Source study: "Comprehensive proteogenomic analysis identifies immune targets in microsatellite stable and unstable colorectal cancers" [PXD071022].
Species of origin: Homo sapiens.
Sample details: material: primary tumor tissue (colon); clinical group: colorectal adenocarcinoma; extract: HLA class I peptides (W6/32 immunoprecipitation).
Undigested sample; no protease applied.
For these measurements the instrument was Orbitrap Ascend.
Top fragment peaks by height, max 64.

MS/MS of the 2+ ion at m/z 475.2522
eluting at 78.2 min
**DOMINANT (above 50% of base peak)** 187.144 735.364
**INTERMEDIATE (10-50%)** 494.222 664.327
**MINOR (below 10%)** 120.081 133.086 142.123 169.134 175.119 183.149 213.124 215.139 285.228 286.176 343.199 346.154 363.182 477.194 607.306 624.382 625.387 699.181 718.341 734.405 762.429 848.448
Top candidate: TLAGIMGMR - very strong, 99%
Chemical formula: C39H72N12O11S2
Calculated mass: 948.4885 Da
Precursor mass error: +1.4 ppm
Matched intensity: 93%
Backbone bonds with an ion: 7 of 8
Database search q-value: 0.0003
Residues the ladder does not order: G7-M8
Assigned peaks: 735.364 [y(7)+], 187.144 [a(2)+], 664.327 [y(6)+], 494.222 [y(4)+], 215.139 [b(2)+], 607.306 [y(5)+], 363.182 [y(3)+], 175.119 [y(1)+], 848.448 [y(8)+], 343.199 [b(4)+], 286.176 [b(3)+], 477.194 [y(4)-NH3+], 718.341 [y(7)-NH3+], 346.154 [y(3)-NH3+]